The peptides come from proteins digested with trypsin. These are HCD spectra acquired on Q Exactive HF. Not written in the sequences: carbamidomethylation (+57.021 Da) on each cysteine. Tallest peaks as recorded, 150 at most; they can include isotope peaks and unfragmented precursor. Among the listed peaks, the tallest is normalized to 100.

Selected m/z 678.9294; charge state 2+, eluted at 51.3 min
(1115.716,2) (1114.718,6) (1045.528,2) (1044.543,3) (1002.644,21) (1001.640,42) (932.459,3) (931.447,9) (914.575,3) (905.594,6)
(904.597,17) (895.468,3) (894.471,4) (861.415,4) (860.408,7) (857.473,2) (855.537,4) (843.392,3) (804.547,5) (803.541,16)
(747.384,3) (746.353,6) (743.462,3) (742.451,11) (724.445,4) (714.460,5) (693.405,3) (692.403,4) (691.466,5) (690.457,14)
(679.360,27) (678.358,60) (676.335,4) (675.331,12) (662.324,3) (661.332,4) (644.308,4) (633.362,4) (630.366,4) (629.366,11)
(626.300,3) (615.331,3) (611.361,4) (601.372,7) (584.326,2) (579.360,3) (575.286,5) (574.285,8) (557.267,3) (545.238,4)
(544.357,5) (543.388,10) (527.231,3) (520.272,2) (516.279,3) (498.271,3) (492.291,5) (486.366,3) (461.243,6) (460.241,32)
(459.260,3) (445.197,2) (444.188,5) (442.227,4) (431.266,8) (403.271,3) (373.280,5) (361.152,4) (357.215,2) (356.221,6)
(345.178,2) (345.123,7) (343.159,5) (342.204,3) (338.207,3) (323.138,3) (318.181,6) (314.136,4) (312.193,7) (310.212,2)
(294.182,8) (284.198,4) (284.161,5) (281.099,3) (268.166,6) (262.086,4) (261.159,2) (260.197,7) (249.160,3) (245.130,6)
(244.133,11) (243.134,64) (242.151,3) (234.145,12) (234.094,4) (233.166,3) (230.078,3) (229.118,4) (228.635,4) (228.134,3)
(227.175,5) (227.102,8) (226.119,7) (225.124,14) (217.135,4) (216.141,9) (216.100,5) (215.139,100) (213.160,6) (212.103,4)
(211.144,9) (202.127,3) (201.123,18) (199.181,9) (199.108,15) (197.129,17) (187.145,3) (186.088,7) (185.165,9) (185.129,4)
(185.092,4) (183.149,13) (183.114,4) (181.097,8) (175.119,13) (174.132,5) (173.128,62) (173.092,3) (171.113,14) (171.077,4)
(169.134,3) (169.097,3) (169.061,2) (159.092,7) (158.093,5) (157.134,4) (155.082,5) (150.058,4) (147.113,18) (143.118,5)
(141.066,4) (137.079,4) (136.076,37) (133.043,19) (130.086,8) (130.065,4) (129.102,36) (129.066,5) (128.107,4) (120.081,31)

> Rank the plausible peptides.
#1 EILPTLFGLLLK - 99%

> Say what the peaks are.
F immonium: 120.081
y1-H2O: 129.102
y1-NH3: 130.086
y1: 147.113
a2: 215.139
a2 M+1: 216.141
b2-H2O: 225.124
b2: 243.134
y2: 260.197
GLL internal: 284.198
LPT-H2O internal: 294.182
LPT internal: 312.193
LFG internal: 318.181
b3-H2O: 338.207
b3: 356.221
y3: 373.280
LFGL internal: 431.266
PTLF internal: 459.260
y4: 486.366
PTLFG internal: 516.279
y5: 543.388
PTLFGL internal: 629.366
PTLFGL internal M+1: 630.366
y6: 690.457
y6 M+1: 691.466
y7: 803.541
y7 M+1: 804.547
y8: 904.597
y8 M+1: 905.594
y9: 1001.640
y9 M+1: 1002.644
y10: 1114.718
y10 M+1: 1115.716

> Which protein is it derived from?
GCN1 activator of EIF2AK4 (GCN1, A0A8V0ZCN4), residues 1921 to 1932.